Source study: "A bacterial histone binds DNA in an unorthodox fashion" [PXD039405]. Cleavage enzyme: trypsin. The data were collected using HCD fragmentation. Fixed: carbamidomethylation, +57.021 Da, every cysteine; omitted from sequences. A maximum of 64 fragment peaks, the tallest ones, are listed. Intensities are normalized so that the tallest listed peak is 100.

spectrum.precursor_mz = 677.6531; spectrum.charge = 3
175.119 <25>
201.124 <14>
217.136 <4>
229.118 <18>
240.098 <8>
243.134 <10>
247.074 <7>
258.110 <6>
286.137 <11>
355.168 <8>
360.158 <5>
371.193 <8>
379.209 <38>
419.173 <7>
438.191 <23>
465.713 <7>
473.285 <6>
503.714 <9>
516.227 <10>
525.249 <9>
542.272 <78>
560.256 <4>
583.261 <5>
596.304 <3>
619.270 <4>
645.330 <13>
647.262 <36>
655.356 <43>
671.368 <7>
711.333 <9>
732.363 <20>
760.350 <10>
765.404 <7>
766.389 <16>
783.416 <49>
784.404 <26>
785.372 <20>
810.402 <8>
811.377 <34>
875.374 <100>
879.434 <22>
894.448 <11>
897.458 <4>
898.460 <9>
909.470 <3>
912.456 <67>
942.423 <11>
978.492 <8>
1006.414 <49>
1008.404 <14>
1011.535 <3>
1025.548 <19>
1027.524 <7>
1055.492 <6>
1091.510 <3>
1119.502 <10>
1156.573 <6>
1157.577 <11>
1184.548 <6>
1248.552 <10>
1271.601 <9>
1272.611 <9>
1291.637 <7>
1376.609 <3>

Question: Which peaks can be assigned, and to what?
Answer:
* 175.119 = y1
* 379.209 = y3
* 542.272 = y4
* 655.356 = y5
* 783.416 = y6
* 912.456 = y7
* 1025.548 = y8
* 1156.573 = y9
* 1271.601 = y10
* 419.173 = b3
* 516.227 = b4
* 647.262 = b5
* 760.350 = b6
* 875.374 = b7
* 438.191 = b7++
* 1006.414 = b8
* 503.714 = b8++
* 1119.502 = b9
* 560.256 = b9++
* 1248.552 = b10
* 1376.609 = b11
* 525.249 = y4-NH3
* 766.389 = y6-NH3
* 894.448 = y7-H2O
* 286.137 = b2-H2O
* 811.377 = b7-CH4SO
* 942.423 = b8-CH4SO
* 1184.548 = b10-CH4SO
* 619.270 = a5
* 1091.510 = a9
* 201.124 = LD-CO internal
* 229.118 = LD internal
* 240.098 = EQ-H2O internal
* 243.134 = LE internal
* 247.074 = DM internal
* 258.110 = EQ internal
* 360.158 = MLD internal
* 371.193 = LEQ internal
* 1272.611 = y10 isotope

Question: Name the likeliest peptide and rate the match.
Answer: M(ox)RDPMLDMLEQLYGFR - 98%